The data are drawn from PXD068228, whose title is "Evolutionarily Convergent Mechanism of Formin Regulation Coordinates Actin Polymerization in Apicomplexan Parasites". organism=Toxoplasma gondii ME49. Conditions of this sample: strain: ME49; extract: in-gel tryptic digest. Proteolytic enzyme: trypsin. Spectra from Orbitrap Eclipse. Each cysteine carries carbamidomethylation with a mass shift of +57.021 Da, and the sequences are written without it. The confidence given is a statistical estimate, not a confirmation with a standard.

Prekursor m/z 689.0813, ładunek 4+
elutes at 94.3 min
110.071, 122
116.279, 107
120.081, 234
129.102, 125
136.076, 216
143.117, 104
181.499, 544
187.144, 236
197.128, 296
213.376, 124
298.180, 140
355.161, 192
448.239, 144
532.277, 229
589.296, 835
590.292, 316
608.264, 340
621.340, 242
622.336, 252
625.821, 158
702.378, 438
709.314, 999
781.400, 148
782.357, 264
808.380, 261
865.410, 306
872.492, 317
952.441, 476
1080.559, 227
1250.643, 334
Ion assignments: 709.314 -> y5, 952.441 -> y8, 608.264 -> y4, 865.410 -> y7, 197.128 -> b2-H2O, 808.380 -> y6, 187.144 -> a2, 136.076 -> Imm-Y, 355.161 -> y5^2, 448.239 -> y3, 298.180 -> b3-H2O, 110.071 -> Imm-H
Sequence: LTTPTYGDLNHLVSAAM(+15.99)SGVTCCLR [90%]
Calculated monoisotopic mass: 2752.2983 Da; Mass error: -0.8 ppm; Matched intensity: 43%; Bond coverage: 6 of 24; Protein: Tubulin beta chain (P10878); Protein's organism: Toxoplasma gondii